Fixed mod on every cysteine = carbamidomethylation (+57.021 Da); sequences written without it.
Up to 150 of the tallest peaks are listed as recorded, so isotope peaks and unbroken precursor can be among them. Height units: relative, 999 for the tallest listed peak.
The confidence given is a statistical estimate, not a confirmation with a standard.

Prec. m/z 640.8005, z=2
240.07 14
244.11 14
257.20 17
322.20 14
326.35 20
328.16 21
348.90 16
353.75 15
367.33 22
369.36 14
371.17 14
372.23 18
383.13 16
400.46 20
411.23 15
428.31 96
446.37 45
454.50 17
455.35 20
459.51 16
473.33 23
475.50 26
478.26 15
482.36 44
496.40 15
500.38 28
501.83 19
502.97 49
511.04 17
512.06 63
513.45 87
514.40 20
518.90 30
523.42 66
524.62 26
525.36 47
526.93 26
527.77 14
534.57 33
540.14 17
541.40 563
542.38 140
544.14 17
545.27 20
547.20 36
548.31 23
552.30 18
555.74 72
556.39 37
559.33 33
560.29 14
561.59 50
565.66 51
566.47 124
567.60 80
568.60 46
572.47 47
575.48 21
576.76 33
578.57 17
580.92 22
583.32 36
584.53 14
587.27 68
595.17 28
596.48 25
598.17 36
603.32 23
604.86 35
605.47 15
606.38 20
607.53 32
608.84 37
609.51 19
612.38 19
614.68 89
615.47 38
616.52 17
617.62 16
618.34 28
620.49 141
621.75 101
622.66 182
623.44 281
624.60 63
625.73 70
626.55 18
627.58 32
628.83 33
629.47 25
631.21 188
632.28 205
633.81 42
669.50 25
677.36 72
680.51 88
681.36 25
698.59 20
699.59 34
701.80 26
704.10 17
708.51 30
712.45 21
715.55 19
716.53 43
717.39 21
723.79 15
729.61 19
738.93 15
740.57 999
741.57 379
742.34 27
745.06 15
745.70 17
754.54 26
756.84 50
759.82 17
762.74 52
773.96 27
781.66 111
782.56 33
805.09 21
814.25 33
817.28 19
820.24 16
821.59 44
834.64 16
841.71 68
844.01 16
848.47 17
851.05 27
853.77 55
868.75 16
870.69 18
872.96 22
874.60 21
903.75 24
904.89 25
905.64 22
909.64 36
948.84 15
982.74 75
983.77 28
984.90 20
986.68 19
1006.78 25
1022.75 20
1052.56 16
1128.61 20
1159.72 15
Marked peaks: 632.28 -> precursor-H2O^2+, 566.47 -> y4, 781.66 -> y6, 680.51 -> y5, 482.36 -> b4-H2O, 909.64 -> y7, 583.32 -> b5-H2O, 782.56 -> y6 13C, 500.38 -> b4, 681.36 -> y5 13C
Top hit: EELQTNPFM(+15.99)R
Estimated probability: 90%
Molecular formula: C54H85N15O19S | Calculated mass: 1279.5867 Da | Mass error: -0.2 ppm | Taxon: Selaginella moellendorffii

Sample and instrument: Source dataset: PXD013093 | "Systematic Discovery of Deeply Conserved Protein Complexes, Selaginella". organism=Selaginella moellendorffii. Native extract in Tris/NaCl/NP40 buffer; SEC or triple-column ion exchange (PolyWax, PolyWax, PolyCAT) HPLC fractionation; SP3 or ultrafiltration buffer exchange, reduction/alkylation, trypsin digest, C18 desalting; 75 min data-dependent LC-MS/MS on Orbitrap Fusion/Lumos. Sample conditions: run type: fraction series; material: green tissue; extract: native protein extract, size exclusion chromatography; fraction: SEC fraction 33. Protein cleavage by trypsin. MS instrument: Orbitrap Fusion Lumos. Low-resolution MS/MS; allow 0.5 m/z on fragment masses.